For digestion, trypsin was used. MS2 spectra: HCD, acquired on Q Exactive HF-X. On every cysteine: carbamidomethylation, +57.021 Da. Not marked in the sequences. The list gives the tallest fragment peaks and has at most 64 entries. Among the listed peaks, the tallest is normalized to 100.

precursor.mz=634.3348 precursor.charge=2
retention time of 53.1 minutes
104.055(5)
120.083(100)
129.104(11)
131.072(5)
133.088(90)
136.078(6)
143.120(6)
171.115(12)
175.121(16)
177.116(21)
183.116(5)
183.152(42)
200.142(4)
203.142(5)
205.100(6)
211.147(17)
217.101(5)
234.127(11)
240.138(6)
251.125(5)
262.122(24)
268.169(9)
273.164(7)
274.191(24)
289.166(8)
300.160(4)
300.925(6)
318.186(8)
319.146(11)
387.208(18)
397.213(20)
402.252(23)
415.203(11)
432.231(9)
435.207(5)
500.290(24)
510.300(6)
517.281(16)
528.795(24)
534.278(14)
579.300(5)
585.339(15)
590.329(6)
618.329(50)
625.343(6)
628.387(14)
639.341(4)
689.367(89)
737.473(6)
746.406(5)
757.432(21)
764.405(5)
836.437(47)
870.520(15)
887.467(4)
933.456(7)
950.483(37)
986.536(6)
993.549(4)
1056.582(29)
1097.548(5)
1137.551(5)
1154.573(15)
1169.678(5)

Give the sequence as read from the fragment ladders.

The precursor m/z of 634.3348 at charge 2+ translates to a neutral mass of 1266.655 Da.

In the y series, reading runs from the C-terminus and begins at water plus a proton (19.018):
y1 175.121: +156.103 = R
y2 289.166: +114.045 = N
y3 402.252: +113.086 = L/I
y4 517.281: +115.029 = D
y5 618.329: +101.048 = T
y6 689.367: +71.038 = A
y7 836.437: +147.070 = F
y8 950.483: +114.046 = N
y9 1097.548: +147.065 = F
y10 1154.573: +57.025 = G
From the last y ion up to MH+: 113.09 = L/I

Series: b; read from: N-terminus; start: a proton (1.007):
b2 171.115: +170.108 = a gap (could be A + V, or G + L/I, in either order)
b3 318.186: +147.071 = F
b4 432.231: +114.045 = N
b5 579.300: +147.069 = F

The matching peptide is LGFNFATDINR; 1266.636 Da is its calculated mass. Note that the steps do not separate L from I.

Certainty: secure, 99%
Fragment assignments: imm. F = 120.083; a2 = 143.120; b2 = 171.115; y1 = 175.121; GF internal = 205.100; FN-CO internal = 234.127; FN internal = 262.122; y2 = 289.166; b3 = 318.186; GFN internal = 319.146; y3 = 402.252; b4-NH3 = 415.203; b4 = 432.231; y4 = 517.281; b5 = 579.300; y5 = 618.329; y6 = 689.367; y7 = 836.437; y8-NH3 = 933.456; y8 = 950.483; y9 = 1097.548; y10-NH3 = 1137.551; y10 = 1154.573